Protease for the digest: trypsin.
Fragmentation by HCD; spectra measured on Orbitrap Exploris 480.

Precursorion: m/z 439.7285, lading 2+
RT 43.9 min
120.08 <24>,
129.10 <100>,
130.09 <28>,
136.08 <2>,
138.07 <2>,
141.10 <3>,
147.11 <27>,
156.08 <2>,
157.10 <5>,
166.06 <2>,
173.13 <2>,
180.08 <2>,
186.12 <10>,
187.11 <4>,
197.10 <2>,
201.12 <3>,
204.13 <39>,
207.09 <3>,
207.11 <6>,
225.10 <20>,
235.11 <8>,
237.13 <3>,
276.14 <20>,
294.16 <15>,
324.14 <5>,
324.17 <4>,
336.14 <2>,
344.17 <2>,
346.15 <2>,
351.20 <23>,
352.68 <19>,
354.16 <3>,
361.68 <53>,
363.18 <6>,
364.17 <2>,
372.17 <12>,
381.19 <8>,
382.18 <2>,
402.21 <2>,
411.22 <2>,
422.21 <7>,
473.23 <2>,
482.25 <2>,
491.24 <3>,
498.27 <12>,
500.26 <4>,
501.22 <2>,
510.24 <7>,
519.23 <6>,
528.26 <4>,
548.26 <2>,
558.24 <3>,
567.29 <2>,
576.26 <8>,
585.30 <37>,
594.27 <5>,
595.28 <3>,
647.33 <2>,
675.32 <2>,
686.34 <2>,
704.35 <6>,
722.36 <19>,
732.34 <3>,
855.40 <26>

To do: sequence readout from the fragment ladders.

Converting the precursor at m/z 439.7285 (2+) to neutral mass gives 877.442 Da.

y ladder, starting at 19.018 for water plus a proton, read from the C-terminus:
y1 147.11: +128.09 = K
y2 204.13: +57.02 = G
y3 351.20: +147.07 = F
y4 498.27: +147.07 = F
y5 585.30: +87.03 = S
y6 722.36: +137.06 = H
From the final y ion to the whole peptide (MH+): 156.09 = maybe R, or G + V; order not shown

b ladder as read from the N-terminus, with a proton (1.007) as the base:
b? 157.10: +156.09 = maybe R, or G + V; order not shown
b? 294.16: +137.06 = H
b? 381.19: +87.03 = S
b? 528.26: +147.07 = F
b? 675.32: +147.06 = F
b? 732.34: +57.02 = G
From the final b ion to the full peptide (MH+, water subtracted): 128.10 = K

From these steps alone: [gap 156.09]HSFFGK.

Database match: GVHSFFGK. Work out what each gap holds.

GV accounts for the 156.09 gap (calc. 156.090).
Whole peptide: calculated 877.445 Da, measured 877.442.

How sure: very strong, 99%
Identified fragments: imm. F 120.08 | a2 129.10 | y1-NH3 130.09 | y1 147.11 | b2 157.10 | y2-H2O 186.12 | y2-NH3 187.11 | internal HS-CO 197.10 | y2 204.13 | internal HS-H2O 207.09 | internal SF-CO 207.11 | internal HS 225.10 | internal SF 235.11 | internal VH 237.13 | b3-H2O 276.14 | b3 294.16 | internal VHS 324.17 | y3 351.20 | y6-H2O^2+ 352.68 | internal HSF-H2O 354.16 | y6^2+ 361.68 | b4-H2O 363.18 | internal SFF-H2O 364.17 | internal HSF 372.17 | b4 381.19 | internal SFF 382.18 | y7-H2O^2+ 402.21 | y7^2+ 411.22 | y4 498.27 | a5 500.26 | b5-H2O 510.24 | internal HSFF 519.23 | b5 528.26 | y5-H2O 567.29 | y5 585.30 | a6 647.33 | b6 675.32 | y6-H2O 704.35 | y6 722.36 | b7 732.34